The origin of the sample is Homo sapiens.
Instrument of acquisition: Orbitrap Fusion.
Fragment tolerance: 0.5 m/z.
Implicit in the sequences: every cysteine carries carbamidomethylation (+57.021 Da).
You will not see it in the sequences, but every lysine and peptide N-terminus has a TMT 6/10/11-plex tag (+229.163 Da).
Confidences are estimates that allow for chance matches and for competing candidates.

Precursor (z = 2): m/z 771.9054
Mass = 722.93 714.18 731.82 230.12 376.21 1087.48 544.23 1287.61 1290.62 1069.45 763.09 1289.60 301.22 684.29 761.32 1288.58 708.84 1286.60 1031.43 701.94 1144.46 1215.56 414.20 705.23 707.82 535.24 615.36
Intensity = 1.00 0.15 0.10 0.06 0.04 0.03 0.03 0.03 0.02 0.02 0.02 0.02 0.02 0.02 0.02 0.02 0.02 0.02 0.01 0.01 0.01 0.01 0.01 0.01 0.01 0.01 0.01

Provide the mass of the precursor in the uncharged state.
Applying (m/z − 1.00728) × 2 yields 1541.796 Da.

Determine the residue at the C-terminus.
Lysine, i.e. K.

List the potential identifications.
1) ALSNS(+79.97)NRDK (90%)
2) ALS(+79.97)NSNRDK (5%)
The site of the modification is ambiguous.

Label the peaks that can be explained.
376.21 = y1; 615.36 = b4; 684.29 = b5-H3PO4; 722.93 = parent-H3PO4++; 763.09 = parent-H2O++; 1031.43 = y7-H3PO4; 1069.45 = b8-H3PO4; 1144.46 = y8-H3PO4

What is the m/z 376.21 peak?
Ion y1 is the peak at m/z 376.21: the last residue (K), charge 1+.

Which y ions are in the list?
y1.